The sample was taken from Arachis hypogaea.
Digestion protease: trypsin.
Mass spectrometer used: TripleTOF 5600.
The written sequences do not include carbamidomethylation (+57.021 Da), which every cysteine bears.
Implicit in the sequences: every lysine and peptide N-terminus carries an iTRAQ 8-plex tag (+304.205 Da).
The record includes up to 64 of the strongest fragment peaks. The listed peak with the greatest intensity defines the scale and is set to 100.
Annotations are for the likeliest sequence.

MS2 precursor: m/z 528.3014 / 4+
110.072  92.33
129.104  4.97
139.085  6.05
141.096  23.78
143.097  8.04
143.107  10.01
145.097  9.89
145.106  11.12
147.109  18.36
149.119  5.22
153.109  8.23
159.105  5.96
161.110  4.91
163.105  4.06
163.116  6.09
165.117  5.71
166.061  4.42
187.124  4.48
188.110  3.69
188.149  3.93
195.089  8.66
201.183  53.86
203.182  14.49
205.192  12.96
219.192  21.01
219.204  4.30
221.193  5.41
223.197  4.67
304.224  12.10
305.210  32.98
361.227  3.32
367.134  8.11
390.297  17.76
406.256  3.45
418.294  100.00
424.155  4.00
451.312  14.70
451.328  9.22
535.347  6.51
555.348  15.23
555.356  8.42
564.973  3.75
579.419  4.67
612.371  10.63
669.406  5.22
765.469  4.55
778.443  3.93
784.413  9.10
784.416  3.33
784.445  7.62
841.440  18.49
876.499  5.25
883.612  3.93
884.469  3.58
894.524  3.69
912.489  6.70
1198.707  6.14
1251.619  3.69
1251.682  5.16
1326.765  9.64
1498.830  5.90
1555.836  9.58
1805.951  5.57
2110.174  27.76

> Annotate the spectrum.
110.072 is imm. H, 305.210 is cleaved tag, 367.134 is internal HGGD, 390.297 is a1, 418.294 is b1, 451.312 is y1, 535.347 is y4++, 555.356 is b2, 564.973 is y11+++, 612.371 is b3, 669.406 is b4, 778.443 is y10++, 784.416 is b5, 841.440 is b6, 883.612 is y2, 912.489 is b7, 1198.707 is y5, 1326.765 is y7, 1498.830 is y9, 1555.836 is y10, 2110.174 is precursor

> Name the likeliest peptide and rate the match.
IHGGDGAEGEKK
Estimated probability: 99%

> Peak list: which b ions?
b1, b2, b3, b4, b5, b6 and b7.

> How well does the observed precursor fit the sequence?
Calculation gives m/z 528.3059, hence an error of -8.6 ppm.